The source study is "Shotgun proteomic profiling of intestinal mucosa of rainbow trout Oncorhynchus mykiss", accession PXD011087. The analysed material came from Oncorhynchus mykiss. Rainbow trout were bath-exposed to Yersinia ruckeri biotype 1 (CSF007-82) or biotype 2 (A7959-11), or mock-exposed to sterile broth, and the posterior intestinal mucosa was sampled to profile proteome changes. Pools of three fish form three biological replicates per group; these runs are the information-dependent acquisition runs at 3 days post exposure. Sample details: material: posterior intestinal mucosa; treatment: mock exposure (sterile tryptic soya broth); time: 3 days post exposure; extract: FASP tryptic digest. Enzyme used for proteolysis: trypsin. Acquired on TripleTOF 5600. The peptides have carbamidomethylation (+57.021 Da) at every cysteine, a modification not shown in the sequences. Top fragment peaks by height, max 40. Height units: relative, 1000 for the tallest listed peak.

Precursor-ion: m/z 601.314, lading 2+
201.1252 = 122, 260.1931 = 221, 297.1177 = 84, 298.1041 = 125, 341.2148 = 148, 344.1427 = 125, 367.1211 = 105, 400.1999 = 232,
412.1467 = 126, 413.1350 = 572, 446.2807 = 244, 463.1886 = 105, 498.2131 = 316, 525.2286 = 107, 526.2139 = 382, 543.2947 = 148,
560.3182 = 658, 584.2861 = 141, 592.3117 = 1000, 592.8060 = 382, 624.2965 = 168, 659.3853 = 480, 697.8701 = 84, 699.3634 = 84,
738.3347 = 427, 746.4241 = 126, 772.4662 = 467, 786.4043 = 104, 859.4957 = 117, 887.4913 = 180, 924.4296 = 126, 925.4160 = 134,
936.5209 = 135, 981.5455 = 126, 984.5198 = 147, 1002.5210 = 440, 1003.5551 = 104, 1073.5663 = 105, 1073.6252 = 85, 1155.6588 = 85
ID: QADDIVNWLK 99%
Elemental formula: C54H84N14O17
Calculated mass: 1200.6139 Da
Backbone bonds with an ion: 8 of 9
Measured neutral mass: 1200.613 Da
Order taken from the database: L9-K10
Fragment assignments:
260.1931	y2
297.1177	b3-18
298.1041	b3-17
344.1427	int. DDI
412.1467	b4-18
413.1350	b4-17
446.2807	y3
525.2286	b5-18
526.2139	b5-17
543.2947	y4-17
560.3182	y4
592.3117	precursor-18^2
592.8060	precursor-17^2
624.2965	b6-18
659.3853	y5
738.3347	b7-18
772.4662	y6
887.4913	y7
924.4296	b8-18
925.4160	b8-17
984.5198	y8-18
1002.5210	y8
1073.5663	y9